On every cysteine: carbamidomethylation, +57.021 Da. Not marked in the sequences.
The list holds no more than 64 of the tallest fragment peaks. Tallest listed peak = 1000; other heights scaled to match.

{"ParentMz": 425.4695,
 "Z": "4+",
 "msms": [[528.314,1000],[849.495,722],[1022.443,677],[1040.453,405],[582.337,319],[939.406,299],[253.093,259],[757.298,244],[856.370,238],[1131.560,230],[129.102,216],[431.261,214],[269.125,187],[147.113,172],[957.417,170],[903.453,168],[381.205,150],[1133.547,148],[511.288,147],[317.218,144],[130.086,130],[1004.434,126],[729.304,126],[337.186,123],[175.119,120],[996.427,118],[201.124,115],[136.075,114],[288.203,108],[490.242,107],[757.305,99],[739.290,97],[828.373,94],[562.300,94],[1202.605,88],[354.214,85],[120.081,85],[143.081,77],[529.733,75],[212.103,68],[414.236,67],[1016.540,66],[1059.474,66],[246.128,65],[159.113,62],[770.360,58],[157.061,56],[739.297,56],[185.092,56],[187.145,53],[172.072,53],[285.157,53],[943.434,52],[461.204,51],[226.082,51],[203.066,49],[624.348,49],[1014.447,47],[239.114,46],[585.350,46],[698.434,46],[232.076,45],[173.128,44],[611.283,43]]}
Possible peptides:
1. DHHETHVTTLPNGIK: 99%
Molecular formula: C73H115N23O24
Theoretical neutral mass: 1697.8485 Da
Intensity explained: 47%
Cleavages seen: 9 of 14
Observed mass: 1697.849 Da
Ion assignments:
- 528.314: y5+
- 1040.453: b9-H2O+
- 939.406: b8-H2O+
- 253.093: b2+
- 757.298: b6+
- 856.370: b7+
- 129.102: y1-H2O+
- 431.261: y4+
- 269.125: int PNG
- 147.113: y1+
- 957.417: b8+
- 511.288: y5-NH3+
- 317.218: y3+
- 130.086: y1-NH3+
- 729.304: a6+
- 739.290: b6-H2O+
- 828.373: a7+
- 529.733: b9++
- 414.236: y4-NH3+
- 159.113: y3++
- 285.157: int NGI

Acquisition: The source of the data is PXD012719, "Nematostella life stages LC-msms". Source species: Nematostella vectensis. The protease used was trypsin. What were the spectra measured on? Q Exactive. Fragment peaks have been charge-reduced to 1+ wherever their charge could be determined.